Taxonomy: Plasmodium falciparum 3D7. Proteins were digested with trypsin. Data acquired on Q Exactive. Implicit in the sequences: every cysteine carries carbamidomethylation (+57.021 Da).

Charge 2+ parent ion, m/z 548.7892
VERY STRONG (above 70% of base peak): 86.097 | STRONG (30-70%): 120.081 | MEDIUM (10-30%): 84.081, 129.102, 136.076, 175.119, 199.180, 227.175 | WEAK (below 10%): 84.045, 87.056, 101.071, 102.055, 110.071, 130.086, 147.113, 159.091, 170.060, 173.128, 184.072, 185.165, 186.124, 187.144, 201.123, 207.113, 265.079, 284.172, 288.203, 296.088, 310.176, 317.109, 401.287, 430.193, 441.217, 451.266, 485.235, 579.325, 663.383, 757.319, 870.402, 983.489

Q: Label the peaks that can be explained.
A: 86.097 is imm L/I | 199.180 is a2 | 136.076 is imm Y | 129.102 is y1-H2O | 84.081 is imm K-NH3 | 227.175 is b2 | 870.402 is y7 | 87.056 is imm N | 173.128 is LS-CO internal | 147.113 is y1 | 757.319 is y6 | 130.086 is y1-NH3 | 317.109 is SND internal | 201.123 is LS internal | 310.176 is y2 | 430.193 is LSND internal | 441.217 is y3 | 983.489 is y8

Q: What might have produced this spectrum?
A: ILLSNDMYK [99%]

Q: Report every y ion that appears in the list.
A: y1, y2, y3, y6, y7 and y8.